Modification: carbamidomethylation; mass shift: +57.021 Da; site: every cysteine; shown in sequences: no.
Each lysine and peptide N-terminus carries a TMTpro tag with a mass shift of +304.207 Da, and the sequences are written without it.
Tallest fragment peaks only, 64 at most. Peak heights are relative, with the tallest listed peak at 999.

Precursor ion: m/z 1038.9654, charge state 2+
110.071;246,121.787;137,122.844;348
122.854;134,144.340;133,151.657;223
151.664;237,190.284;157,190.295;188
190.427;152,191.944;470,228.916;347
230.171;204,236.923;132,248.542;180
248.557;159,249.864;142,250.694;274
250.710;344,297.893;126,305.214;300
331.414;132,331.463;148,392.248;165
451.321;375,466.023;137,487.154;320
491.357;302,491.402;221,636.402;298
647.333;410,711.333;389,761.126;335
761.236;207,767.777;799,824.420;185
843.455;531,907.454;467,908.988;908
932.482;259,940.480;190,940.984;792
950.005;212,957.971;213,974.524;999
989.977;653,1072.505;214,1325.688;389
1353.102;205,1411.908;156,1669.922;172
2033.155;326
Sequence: SGM(ox)DLT(ph)PGS(ph)DNAK
Reliability: 99%
Mods: oxidation on M3, phosphorylation on T6 and phosphorylation on S9 | Formula: C67[13C]14H137N17[15N]4O35P2S | Theoretical neutral mass: 2075.9133 Da | Mass error: +1.4 ppm | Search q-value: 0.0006 | Species: Mus musculus | Neutral mass: 2075.916 Da | Stretches of unproven order: G2-D4, P7-D10, N11-A12
Peak assignments: 305.21 intact tag | 392.25 b1 | 451.32 y1 | 636.40 y3 | 647.33 b4-CH4SO | 711.33 b4 | 824.42 b5 | 907.45 b6-H3PO4 | 974.52 y7-H3PO4 | 989.98 p-H3PO4²⁺ | 1072.51 y7

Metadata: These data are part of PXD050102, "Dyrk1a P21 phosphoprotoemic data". Derived from Mus musculus. Sample details: material: whole brain; time: postnatal day 21; extract: phosphopeptide immunoaffinity enrichment. Proteins were digested with trypsin. These are HCD spectra acquired on Orbitrap Fusion.